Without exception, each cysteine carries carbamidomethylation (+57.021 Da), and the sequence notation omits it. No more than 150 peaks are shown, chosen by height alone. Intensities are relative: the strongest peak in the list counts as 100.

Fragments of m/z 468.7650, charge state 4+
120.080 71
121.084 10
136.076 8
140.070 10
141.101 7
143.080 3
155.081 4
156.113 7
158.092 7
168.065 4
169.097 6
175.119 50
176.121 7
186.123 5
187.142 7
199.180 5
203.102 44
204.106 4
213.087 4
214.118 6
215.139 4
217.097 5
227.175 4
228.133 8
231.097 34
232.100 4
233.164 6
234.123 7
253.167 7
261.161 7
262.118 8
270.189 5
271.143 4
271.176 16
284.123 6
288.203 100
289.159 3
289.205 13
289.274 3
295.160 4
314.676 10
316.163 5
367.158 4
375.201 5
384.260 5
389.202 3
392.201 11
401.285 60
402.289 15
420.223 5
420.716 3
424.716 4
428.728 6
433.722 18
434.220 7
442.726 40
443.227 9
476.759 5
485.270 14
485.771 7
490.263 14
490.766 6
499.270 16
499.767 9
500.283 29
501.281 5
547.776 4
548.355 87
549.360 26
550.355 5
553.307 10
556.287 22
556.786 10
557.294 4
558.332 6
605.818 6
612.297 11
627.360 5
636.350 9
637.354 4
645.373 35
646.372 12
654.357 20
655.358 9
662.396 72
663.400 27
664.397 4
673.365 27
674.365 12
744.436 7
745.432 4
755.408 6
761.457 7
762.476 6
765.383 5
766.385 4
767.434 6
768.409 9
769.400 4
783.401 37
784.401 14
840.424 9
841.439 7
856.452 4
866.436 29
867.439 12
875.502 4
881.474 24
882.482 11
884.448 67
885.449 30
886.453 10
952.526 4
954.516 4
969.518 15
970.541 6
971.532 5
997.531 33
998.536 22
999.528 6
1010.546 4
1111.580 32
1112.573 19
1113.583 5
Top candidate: TELRPGETLNVNFLLR, firm, 99%
Molecular formula: C83H138N24O25
Precursor mass error: +2.3 ppm
Bond coverage: 12 of 15
Observed mass: 1871.031 Da
Ion assignments:
120.080 → F immonium
121.084 → F immonium M+1
155.081 → int(PG)
158.092 → y1-NH3
175.119 → y1
176.121 → y1 M+1
186.123 → int(NV-CO)
187.142 → int(TL-CO)
199.180 → int(LL-CO)
203.102 → a2
204.106 → a2 M+1
213.087 → b2-H2O
214.118 → int(NV)
215.139 → int(TL)
227.175 → int(LL)
228.133 → int(LN)
231.097 → b2
232.100 → b2 M+1
233.164 → int(FL-CO)
234.123 → int(NF-CO)
261.161 → int(FL)
262.118 → int(NF)
271.176 → y2-NH3
284.123 → int(PGE)
288.203 → y2
289.205 → y2 M+1
375.201 → int(NFL)
384.260 → y3-NH3
392.201 → b7^2+
401.285 → y3
402.289 → y3 M+1
433.722 → b8-H2O^2+
434.220 → b8-H2O^2+ M+1
442.726 → b8^2+
443.227 → b8^2+ M+1
490.263 → b9-H2O^2+
490.766 → b9-H2O^2+ M+1
499.270 → b9^2+
499.767 → b9^2+ M+1
500.283 → b4
547.776 → b10-NH3^2+
548.355 → y4
549.360 → y4 M+1
556.287 → b10^2+
556.786 → b10^2+ M+1
605.818 → b11^2+
612.297 → int(PGETLN)
636.350 → b6-H2O
637.354 → b6-H2O M+1
645.373 → y5-NH3
646.372 → y5-NH3 M+1
654.357 → b6
655.358 → b6 M+1
662.396 → y5
663.400 → y5 M+1
664.397 → y5 M+2
744.436 → y6-NH3
755.408 → a7
761.457 → y6
765.383 → b7-H2O
766.385 → b7-H2O M+1
783.401 → b7
784.401 → b7 M+1
856.452 → a8
866.436 → b8-H2O
867.439 → b8-H2O M+1
875.502 → y7
884.448 → b8
885.449 → b8 M+1
886.453 → b8 M+2
997.531 → b9
998.536 → b9 M+1
1111.580 → b10

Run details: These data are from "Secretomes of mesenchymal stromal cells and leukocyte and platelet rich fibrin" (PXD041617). Organism(s): Homo sapiens. Experimental condition: material: L-PRF conditioned medium; extract: conditioned medium, 3 kDa ultrafiltration. Proteins were subjected to digestion with trypsin. Mass spectrometer LTQ Orbitrap Elite, fragmentation HCD.